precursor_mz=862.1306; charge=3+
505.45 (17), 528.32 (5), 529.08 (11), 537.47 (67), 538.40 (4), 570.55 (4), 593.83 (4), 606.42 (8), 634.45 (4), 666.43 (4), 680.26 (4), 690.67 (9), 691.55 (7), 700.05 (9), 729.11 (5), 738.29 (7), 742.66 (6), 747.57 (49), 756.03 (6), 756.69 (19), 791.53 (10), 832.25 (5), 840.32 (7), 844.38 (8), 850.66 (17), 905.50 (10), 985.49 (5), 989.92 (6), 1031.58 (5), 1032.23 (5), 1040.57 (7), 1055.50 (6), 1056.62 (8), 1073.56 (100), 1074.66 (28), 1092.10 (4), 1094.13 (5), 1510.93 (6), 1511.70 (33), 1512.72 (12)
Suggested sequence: TK[+6.0201]TETITGFQVDAIPANGQTPVQR[+6.0201]
Probability correct: 0.90
Modifications: a heavy SILAC label on K2 and a heavy SILAC label on R24
Theoretical neutral mass: 2583.3695 Da
Bond coverage: 8 of 23
Protein's organism: Mus musculus
Ion assignments: y4 (505.45) | y5 (606.42) | y7 (791.53) | y8 (905.50) | y10 (1073.56) | y10^2+ (537.47) | y11^2+ (593.83) | b6 (680.26) | b9 (985.49) | b13^2+ (700.05) | b14 (1511.70) | b14^2+ (756.69) | b19^2+ (989.92) | b20^2+ (1040.57) | y10-H2O (1055.50) | y10-NH3 (1056.62) | b14-H2O^2+ (747.57) | b20-H2O^2+ (1031.58) | y10 13C (1074.66) | b14 13C (1512.72)

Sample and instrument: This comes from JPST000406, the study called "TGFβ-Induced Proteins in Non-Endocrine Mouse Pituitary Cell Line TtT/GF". The material is from Mus musculus. Conditions of this sample: strain: TtT/GF; material: cultured cells; silac mix: vehicle (light) and TGFβ (heavy); fraction: fraction 10. Enzyme: trypsin. The data come from LTQ Orbitrap. Fragment m/z values are accurate only to about 0.5.